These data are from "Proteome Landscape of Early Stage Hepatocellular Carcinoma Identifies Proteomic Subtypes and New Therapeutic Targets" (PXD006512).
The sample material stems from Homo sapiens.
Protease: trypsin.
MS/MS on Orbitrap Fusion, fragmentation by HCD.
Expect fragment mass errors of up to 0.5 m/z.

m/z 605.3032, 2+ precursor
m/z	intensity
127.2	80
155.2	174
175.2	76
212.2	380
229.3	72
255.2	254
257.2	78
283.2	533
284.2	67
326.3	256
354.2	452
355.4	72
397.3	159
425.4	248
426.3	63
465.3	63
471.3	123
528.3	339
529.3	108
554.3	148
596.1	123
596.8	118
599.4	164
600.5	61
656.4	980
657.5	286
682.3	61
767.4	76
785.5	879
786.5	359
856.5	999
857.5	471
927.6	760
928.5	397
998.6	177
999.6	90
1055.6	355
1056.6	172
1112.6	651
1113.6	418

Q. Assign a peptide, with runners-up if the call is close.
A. PGGAAAEGAGPGAAR [0.99]

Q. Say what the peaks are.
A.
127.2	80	a2
155.2	174	b2
175.2	76	y1
212.2	380	b3
229.3	72	y2-17
255.2	254	a4
257.2	78	?
283.2	533	b4
284.2	67	?
326.3	256	a5
354.2	452	b5
355.4	72	b5 M+1
397.3	159	a6
425.4	248	b6
426.3	63	b6 M+1
465.3	63	?
471.3	123	y5
528.3	339	y6
529.3	108	y6 M+1
554.3	148	b7
596.1	123	?
596.8	118	?
599.4	164	y7
600.5	61	y7 M+1
656.4	980	y8
657.5	286	y8 M+1
682.3	61	b9
767.4	76	y9-18
785.5	879	y9
786.5	359	y9 M+1
856.5	999	y10
857.5	471	y10 M+1
927.6	760	y11
928.5	397	y11 M+1
998.6	177	y12
999.6	90	y12 M+1
1055.6	355	y13
1056.6	172	y13 M+1
1112.6	651	y14
1113.6	418	y14 M+1

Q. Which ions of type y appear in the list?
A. y1, y5, y6, y7, y8, y9, y10, y11, y12, y13 and y14.